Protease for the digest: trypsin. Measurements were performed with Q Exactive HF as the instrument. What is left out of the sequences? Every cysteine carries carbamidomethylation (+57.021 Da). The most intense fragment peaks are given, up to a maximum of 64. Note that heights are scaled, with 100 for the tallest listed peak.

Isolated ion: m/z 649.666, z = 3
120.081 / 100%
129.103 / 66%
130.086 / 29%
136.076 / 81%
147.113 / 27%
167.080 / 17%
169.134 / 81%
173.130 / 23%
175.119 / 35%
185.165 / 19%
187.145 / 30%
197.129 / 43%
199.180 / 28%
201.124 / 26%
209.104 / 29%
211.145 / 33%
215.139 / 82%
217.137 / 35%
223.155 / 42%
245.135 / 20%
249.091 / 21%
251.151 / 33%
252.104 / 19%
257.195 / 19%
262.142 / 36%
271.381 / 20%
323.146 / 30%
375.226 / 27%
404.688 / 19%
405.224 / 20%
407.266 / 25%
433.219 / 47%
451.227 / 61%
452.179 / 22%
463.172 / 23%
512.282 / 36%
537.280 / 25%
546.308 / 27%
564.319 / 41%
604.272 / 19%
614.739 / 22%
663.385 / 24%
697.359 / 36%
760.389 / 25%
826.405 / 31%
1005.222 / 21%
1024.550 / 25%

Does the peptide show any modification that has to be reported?
No, there is none to report.

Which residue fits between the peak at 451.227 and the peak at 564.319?
Observed 113.092, residue mass 113.084, matched to leucine or isoleucine (L/I).

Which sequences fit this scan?
#1 ELAHIVDETLEANHIDK (prob. 99%)

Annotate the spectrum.
129.103 = y1-H2O+, 130.086 = y1-NH3+, 147.113 = y1+, 215.139 = a2+, 262.142 = y2+, 323.146 = int. ANH, 375.226 = y3+, 433.219 = b4-H2O+, 451.227 = b4+, 512.282 = y4+, 546.308 = b5-H2O+, 564.319 = b5+, 663.385 = b6+, 697.359 = y6+, 760.389 = b7-H2O+, 826.405 = y7+

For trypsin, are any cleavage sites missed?
There are none.

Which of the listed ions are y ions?
y1, y2, y3, y4, y6 and y7.

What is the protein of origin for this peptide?
Beta-ketoacyl-[acyl-carrier-protein] synthase III (fabH, B4ETC7, Proteus mirabilis), residues 219 to 235.